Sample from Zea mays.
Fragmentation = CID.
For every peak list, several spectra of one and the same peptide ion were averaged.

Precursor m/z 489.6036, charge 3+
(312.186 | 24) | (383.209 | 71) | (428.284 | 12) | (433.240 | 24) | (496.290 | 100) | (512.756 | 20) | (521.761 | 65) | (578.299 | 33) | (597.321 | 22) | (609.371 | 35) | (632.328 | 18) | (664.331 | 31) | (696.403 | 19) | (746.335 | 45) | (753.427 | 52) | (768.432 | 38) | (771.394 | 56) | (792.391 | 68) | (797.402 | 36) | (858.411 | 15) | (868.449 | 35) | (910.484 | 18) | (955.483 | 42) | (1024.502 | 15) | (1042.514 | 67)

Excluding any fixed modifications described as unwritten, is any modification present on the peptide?
None.

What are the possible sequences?
TPIISSDGSILHAR
Probability correct: 99%
Also possible: nothing close

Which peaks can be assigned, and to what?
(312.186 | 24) [b3] | (383.209 | 71) [y3] | (428.284 | 12) [none] | (433.240 | 24) [none] | (496.290 | 100) [y4] | (512.756 | 20) [y10-H2O++] | (521.761 | 65) [y10++] | (578.299 | 33) [y11++] | (597.321 | 22) [none] | (609.371 | 35) [y5] | (632.328 | 18) [none] | (664.331 | 31) [none] | (696.403 | 19) [y6] | (746.335 | 45) [none] | (753.427 | 52) [y7] | (768.432 | 38) [none] | (771.394 | 56) [none] | (792.391 | 68) [none] | (797.402 | 36) [none] | (858.411 | 15) [b9] | (868.449 | 35) [y8] | (910.484 | 18) [none] | (955.483 | 42) [y9] | (1024.502 | 15) [y10-H2O] | (1042.514 | 67) [y10]